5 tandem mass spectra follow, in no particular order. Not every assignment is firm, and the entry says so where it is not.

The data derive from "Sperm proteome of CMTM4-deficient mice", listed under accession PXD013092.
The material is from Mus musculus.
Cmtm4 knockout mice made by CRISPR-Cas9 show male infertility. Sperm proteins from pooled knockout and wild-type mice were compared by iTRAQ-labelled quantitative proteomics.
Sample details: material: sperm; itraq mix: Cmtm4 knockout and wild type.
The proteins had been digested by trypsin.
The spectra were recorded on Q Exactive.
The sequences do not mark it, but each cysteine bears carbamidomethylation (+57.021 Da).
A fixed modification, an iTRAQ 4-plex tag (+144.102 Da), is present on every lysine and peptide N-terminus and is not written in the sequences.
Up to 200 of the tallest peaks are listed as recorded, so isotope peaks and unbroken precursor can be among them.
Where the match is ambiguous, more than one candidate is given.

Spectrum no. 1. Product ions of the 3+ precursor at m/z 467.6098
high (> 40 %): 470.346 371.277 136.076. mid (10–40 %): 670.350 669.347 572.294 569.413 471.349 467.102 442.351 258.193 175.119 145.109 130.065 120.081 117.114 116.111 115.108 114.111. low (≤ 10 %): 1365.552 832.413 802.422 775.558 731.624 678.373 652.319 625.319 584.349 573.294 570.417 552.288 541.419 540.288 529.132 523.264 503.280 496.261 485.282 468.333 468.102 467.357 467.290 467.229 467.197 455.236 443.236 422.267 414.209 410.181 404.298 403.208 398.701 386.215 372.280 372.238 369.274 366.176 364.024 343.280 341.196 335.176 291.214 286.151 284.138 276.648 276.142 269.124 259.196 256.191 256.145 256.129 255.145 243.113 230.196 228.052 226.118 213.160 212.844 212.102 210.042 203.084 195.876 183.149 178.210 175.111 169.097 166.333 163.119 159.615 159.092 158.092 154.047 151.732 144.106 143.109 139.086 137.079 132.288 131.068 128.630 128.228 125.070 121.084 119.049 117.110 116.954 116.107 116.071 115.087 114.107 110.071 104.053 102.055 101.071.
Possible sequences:
- LLVVYPWT(-h2o)QR | fairly confident
Mods: dehydration on T8 | Calculated monoisotopic mass: 1399.8098 Da | Precursor mass error: -1.6 ppm | Observed mass: 1399.808 Da | Order not shown by the fragments: T8-Q9
Peak annotations: imm. Q (101.071), reporter (114.107), reporter (114.111), reporter (115.108), reporter (116.107), reporter (116.111), reporter (117.110), reporter (117.114), imm. Y (136.076), imm. Y iso1 (137.079), intact tag (145.109), y1-NH3 (158.092), imm. W (159.092), y1 (175.119), int(T(-h2o)Q) (212.102), int(LV) (213.160), a1 (230.196), int(PW-CO) (256.145), b1 (258.193), b1 iso1 (259.196), int(PW) (284.138), y2-NH3 (286.151), y5 2+ (335.176), a2 (343.280), b2 (371.277), b2 iso1 (372.280), y3 (386.215), a3 (442.351), b3 (470.346), b3 iso1 (471.349), a4 (541.419), b4 (569.413), b4 iso1 (570.417), y4 (572.294), y4 iso1 (573.294), y5-NH3 (652.319), y5 (669.347), y5 iso1 (670.350), y6 (832.413)

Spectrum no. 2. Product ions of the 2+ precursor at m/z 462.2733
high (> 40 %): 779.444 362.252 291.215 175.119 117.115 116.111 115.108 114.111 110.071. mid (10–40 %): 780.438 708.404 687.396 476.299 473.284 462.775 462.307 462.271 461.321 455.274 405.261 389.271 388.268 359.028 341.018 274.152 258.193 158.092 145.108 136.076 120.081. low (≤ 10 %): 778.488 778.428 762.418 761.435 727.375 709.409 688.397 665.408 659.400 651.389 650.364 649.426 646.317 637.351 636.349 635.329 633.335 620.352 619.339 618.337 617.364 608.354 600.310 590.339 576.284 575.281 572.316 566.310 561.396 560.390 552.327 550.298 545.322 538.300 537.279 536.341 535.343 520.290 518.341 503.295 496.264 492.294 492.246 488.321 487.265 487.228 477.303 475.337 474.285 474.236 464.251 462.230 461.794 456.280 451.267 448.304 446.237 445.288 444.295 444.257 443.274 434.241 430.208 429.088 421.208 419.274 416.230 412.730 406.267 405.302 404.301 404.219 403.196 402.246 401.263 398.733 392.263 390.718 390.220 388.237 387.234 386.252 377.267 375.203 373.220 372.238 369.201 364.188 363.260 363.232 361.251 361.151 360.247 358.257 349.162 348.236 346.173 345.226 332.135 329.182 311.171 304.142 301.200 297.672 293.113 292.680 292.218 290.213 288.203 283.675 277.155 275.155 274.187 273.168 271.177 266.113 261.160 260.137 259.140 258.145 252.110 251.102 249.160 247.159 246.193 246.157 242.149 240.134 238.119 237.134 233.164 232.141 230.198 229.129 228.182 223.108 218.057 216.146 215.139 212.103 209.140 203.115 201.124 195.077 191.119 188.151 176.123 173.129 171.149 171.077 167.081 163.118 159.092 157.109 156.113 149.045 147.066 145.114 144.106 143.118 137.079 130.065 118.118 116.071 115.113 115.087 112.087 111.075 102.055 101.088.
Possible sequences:
- AGLSYIR | confident
Mods: only the fixed ones | Calculated monoisotopic mass: 922.5358 Da | Precursor mass error: -4.1 ppm | Observed mass: 922.532 Da | Peptide ends: one end was not made by the enzyme | Order not shown by the fragments: none
Peak annotations: imm. R-NH3 (112.087), reporter (114.111), reporter (115.108), reporter (115.113), reporter (116.111), reporter (117.115), reporter iso1 (118.118), imm. Y (136.076), imm. Y iso1 (137.079), intact tag (145.108), y1-H2O (157.109), y1-NH3 (158.092), y1 (175.119), y1 iso1 (176.123), a1 (188.151), b1 (216.146), int(GLS-H2O) (240.134), int(GLS) (258.145), y2-NH3 (271.177), b2 (273.168), y2 (288.203), a3 (358.257), int(LSY) (364.188), b3 (386.252), int(GLSY) (421.208), y3-NH3 (434.241), a4 (445.288), y3 (451.267), b4-H2O (455.274), b4-H2O iso1 (456.280), b4 (473.284), b4 iso1 (474.285), y4-H2O (520.290), y4 (538.300), a5 (608.354), b5-H2O (618.337), b5-H2O iso1 (619.339), b5 (636.349), b5 iso1 (637.351), y5 (651.389), y6 (708.404), y6 iso1 (709.409)

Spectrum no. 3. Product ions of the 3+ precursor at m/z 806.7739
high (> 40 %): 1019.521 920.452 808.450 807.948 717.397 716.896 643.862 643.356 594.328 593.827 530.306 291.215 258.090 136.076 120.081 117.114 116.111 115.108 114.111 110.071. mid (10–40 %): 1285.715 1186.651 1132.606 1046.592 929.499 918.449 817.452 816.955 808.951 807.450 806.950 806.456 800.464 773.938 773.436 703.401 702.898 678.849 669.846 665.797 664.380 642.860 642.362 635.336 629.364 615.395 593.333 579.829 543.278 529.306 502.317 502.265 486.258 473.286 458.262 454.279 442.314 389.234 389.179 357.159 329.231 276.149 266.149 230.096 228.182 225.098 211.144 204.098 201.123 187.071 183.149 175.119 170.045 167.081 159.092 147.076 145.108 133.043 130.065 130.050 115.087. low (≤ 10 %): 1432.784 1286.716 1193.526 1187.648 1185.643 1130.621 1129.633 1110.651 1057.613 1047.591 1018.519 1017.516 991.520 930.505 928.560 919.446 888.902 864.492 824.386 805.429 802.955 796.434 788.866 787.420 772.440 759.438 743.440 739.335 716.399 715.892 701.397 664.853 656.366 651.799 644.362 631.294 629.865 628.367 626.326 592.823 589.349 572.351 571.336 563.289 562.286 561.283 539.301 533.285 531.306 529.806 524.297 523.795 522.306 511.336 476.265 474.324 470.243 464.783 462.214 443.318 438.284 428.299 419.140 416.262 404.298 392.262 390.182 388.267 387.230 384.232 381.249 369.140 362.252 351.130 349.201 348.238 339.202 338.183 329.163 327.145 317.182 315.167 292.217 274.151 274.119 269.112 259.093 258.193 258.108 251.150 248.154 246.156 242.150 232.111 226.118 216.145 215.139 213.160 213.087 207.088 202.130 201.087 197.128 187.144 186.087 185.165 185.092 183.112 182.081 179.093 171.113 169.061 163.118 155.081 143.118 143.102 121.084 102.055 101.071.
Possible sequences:
- GFHGIKEEVFLSIPCVLGQ | confident
Mods: only the fixed ones | Calculated monoisotopic mass: 2417.3021 Da | Precursor mass error: -0.9 ppm | Observed mass: 2417.300 Da | Peptide ends: one end was not made by the enzyme | Order not shown by the fragments: I13-V16
Peak annotations: imm. Q (101.071), imm. E (102.055), imm. H (110.071), reporter (114.111), reporter (115.108), reporter (116.111), reporter (117.114), imm. F (120.081), imm. F iso1 (121.084), y1-NH3 (130.050), imm. C(cam) (133.043), intact tag (145.108), y1 (147.076), y2-H2O (186.087), y2-NH3 (187.071), b1 (202.130), y2 (204.098), y3 (317.182), b2 (349.201), int(PCV) (357.159), a3 (458.262), b6 2+ (464.783), int(IPCV) (470.243), b3 (486.258), b7 2+ (529.306), b7 2+ iso1 (529.806), b4 (543.278), int(GIKE) (572.351), b8 2+ (593.827), b8 2+ iso1 (594.328), a5 (628.367), b9 2+ (643.356), b9 2+ iso1 (643.862), b9 2+ iso2 (644.362), b5 (656.366), b10 2+ (716.896), b10 2+ iso1 (717.397), b11 2+ (773.436), b11 2+ iso1 (773.938), b12 2+ (816.955), b12 2+ iso1 (817.452), b13-H2O 2+ (864.492), b6 (928.560), b7 (1057.613), b8 (1186.651), b8 iso1 (1187.648), b9 (1285.715), b9 iso1 (1286.716), b10 (1432.784)

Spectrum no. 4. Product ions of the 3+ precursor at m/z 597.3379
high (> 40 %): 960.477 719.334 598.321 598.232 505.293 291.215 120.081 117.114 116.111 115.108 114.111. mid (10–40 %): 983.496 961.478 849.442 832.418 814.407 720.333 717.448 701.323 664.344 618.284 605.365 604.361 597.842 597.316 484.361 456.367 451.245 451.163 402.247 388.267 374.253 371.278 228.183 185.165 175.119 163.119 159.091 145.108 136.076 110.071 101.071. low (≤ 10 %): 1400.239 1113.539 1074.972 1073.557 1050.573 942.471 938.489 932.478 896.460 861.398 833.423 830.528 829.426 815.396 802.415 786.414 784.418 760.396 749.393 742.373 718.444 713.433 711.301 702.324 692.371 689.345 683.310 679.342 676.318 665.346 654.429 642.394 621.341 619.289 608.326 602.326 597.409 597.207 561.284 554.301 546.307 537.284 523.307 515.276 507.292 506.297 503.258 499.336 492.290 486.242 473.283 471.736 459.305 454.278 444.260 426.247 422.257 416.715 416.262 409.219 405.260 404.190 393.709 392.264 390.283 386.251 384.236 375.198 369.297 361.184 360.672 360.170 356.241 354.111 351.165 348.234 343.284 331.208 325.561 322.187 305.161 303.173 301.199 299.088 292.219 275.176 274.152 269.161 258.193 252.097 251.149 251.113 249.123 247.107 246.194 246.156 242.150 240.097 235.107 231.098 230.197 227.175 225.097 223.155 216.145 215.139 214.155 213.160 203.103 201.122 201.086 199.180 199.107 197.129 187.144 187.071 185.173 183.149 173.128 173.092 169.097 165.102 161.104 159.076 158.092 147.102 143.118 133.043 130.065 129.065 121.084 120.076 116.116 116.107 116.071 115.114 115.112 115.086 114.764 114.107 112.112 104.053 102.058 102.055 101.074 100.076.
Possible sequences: unidentified
Observed mass: 1788.992 Da

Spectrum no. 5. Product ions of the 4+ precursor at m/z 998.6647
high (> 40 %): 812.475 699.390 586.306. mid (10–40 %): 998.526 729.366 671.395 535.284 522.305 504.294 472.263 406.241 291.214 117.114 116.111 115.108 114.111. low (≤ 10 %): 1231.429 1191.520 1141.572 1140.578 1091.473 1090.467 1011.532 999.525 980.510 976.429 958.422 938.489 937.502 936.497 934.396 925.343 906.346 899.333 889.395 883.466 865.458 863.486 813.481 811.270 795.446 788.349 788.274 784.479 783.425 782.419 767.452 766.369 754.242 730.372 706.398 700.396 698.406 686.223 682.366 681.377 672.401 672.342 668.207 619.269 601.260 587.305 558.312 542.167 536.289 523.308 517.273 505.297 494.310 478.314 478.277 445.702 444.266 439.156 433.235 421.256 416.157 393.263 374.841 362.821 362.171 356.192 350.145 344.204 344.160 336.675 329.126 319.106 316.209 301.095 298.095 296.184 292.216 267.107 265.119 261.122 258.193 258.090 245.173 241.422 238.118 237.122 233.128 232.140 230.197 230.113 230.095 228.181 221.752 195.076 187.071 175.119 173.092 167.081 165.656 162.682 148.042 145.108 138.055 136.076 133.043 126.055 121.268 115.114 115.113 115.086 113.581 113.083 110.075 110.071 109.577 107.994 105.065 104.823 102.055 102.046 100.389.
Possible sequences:
- LYTPYTAGEPCASCPDHCEDGLCTNSCGHEDK as its M+2 isotope | confident
Mods: only the fixed ones | Calculated monoisotopic mass: 3988.6310 Da | Observed mass: 3990.630 Da (M+2 peak) | Order not shown by the fragments: P4-Y5, A7-G8, P10-C23
Peak annotations: imm. E (102.055), imm. H (110.071), reporter (114.111), reporter (115.108), reporter (115.113), reporter (115.114), reporter (116.111), reporter (117.114), imm. C(cam) (133.043), imm. Y (136.076), intact tag (145.108), int(TAG) (230.113), a1 (230.197), b1 (258.193), y1 (291.214), y1 iso1 (292.216), int(CAS-H2O) (301.095), int(CAS) (319.106), int(PCA) (329.126), y4 2+ (336.675), int(YTP-H2O) (344.160), int(PDH) (350.145), int(YTP) (362.171), a2 (393.263), y2 (406.241), int(PCAS) (416.157), b2 (421.256), int(GHED) (439.156), a3 (494.310), b3-H2O (504.294), b3-H2O iso1 (505.297), y3-H2O (517.273), b3 (522.305), b3 iso1 (523.308), y3 (535.284), y3 iso1 (536.289), int(DHCE) (542.167), int(PYTAGE) (619.269), y4 (672.342), y5 (729.366), y5 iso1 (730.372), int(PDHCED) (754.242), b5 (782.419), b5 iso1 (783.425), b6-H2O (865.458), b6 (883.466), y6 (889.395), b7-H2O (936.497), b7-H2O iso1 (937.502), y7-H2O (958.422), y7 (976.429), b8 (1011.532), y8 (1090.467), y8 iso1 (1091.473), b9 (1140.578), b9 iso1 (1141.572), y9 (1191.520)